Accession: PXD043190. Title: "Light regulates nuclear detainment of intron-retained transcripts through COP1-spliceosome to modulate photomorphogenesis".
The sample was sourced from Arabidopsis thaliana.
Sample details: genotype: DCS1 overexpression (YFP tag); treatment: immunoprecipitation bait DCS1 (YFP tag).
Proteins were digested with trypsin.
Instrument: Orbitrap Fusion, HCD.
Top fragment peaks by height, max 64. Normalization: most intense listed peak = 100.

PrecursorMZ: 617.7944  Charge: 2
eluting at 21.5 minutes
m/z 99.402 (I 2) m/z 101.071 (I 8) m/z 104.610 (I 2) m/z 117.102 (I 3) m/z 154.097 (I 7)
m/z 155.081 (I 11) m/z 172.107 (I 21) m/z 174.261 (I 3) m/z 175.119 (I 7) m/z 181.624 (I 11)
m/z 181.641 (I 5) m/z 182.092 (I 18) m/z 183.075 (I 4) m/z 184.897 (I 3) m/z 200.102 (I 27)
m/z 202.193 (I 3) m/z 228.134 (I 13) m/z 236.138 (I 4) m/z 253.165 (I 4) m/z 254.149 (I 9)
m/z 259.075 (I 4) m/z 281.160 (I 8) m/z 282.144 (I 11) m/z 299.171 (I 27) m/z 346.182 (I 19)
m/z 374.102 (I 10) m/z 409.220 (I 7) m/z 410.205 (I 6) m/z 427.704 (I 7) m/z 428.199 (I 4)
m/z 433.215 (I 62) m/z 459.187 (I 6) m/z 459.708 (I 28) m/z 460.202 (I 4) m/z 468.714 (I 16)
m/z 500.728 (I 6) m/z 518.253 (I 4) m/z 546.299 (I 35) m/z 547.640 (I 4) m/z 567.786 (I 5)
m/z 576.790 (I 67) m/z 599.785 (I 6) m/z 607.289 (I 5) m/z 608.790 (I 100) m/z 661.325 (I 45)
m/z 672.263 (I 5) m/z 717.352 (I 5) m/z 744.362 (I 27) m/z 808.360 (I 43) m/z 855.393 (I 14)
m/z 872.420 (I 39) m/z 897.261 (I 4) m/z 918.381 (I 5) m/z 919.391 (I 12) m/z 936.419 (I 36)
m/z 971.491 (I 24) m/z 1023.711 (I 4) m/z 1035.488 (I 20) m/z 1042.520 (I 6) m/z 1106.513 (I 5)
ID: QAVQM[Oxidation]DISGNR
Probability correct: 99%
Modified residues: oxidation on M5
Chemical formula: C48H83N17O19S
Monoisotopic mass: 1233.5772 Da
Precursor error: -2.4 ppm
Protein match: Small ribosomal subunit protein eS7y (RPS7B, Q9M885)
Organism: Arabidopsis thaliana
Cleavage: one end was not made by the enzyme
Order taken from the database: G9-N10
Fragment annotation:
m/z 99.402 (I 2)(?) m/z 101.071 (I 8)(a1+) m/z 104.610 (I 2)(?) m/z 117.102 (I 3)(?) m/z 154.097 (I 7)(?)
m/z 155.081 (I 11)(?) m/z 172.107 (I 21)(a2+) m/z 174.261 (I 3)(?) m/z 175.119 (I 7)(y1+) m/z 181.624 (I 11)(?)
m/z 181.641 (I 5)(?) m/z 182.092 (I 18)(b2-H2O+) m/z 183.075 (I 4)(b2-NH3+) m/z 184.897 (I 3)(?) m/z 200.102 (I 27)(b2+)
m/z 202.193 (I 3)(?) m/z 228.134 (I 13)(int VQ) m/z 236.138 (I 4)(?) m/z 253.165 (I 4)(?) m/z 254.149 (I 9)(?)
m/z 259.075 (I 4)(?) m/z 281.160 (I 8)(b3-H2O+) m/z 282.144 (I 11)(b3-NH3+) m/z 299.171 (I 27)(b3+) m/z 346.182 (I 19)(y3+)
m/z 374.102 (I 10)(?) m/z 409.220 (I 7)(b4-H2O+) m/z 410.205 (I 6)(b4-NH3+) m/z 427.704 (I 7)(?) m/z 428.199 (I 4)(?)
m/z 433.215 (I 62)(y4+) m/z 459.187 (I 6)(?) m/z 459.708 (I 28)(y8-H2O++) m/z 460.202 (I 4)(y8-NH3++) m/z 468.714 (I 16)(y8++)
m/z 500.728 (I 6)(?) m/z 518.253 (I 4)(y9++) m/z 546.299 (I 35)(y5+) m/z 547.640 (I 4)(?) m/z 567.786 (I 5)(?)
m/z 576.790 (I 67)(?) m/z 599.785 (I 6)(?) m/z 607.289 (I 5)(?) m/z 608.790 (I 100)(precursor-H2O++) m/z 661.325 (I 45)(y6+)
m/z 672.263 (I 5)(b6-NH3+) m/z 717.352 (I 5)(?) m/z 744.362 (I 27)(y7-CH4SO+) m/z 808.360 (I 43)(y7+) m/z 855.393 (I 14)(?)
m/z 872.420 (I 39)(y8-CH4SO+) m/z 897.261 (I 4)(?) m/z 918.381 (I 5)(?) m/z 919.391 (I 12)(y8-NH3+) m/z 936.419 (I 36)(y8+)
m/z 971.491 (I 24)(y9-CH4SO+) m/z 1023.711 (I 4)(?) m/z 1035.488 (I 20)(y9+) m/z 1042.520 (I 6)(y10-CH4SO+) m/z 1106.513 (I 5)(y10+)